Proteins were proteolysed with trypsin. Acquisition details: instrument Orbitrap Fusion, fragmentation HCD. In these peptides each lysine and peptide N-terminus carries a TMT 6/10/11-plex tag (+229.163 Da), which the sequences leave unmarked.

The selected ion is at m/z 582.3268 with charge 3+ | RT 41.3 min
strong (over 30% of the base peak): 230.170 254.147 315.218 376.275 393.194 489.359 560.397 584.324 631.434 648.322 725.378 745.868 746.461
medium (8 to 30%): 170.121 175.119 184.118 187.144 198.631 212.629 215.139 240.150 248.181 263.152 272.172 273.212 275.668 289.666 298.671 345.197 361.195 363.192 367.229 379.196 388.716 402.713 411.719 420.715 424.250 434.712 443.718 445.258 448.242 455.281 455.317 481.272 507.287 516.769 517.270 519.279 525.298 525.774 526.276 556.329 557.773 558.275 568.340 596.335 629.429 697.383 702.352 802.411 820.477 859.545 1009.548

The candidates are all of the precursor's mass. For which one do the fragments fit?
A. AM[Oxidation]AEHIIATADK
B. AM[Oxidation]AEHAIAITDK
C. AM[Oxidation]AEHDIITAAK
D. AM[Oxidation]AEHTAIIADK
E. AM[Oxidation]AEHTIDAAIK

E (AM[Oxidation]AEHTIDAAIK).

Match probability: 0.99
Fragment annotation: 230.170 = whole tag | 273.212 = a1 | 376.275 = y1 | 393.194 = b5(2+) | 434.712 = b6-H2O(2+) | 443.718 = b6(2+) | 448.242 = b2 | 455.281 = b3-CH4SO | 489.359 = y2 | 519.279 = b3 | 557.773 = b8(2+) | 558.275 = b8(2+) iso1 | 560.397 = y3 | 584.324 = b4-CH4SO | 631.434 = y4 | 648.322 = b4 | 746.461 = y5 | 859.545 = y6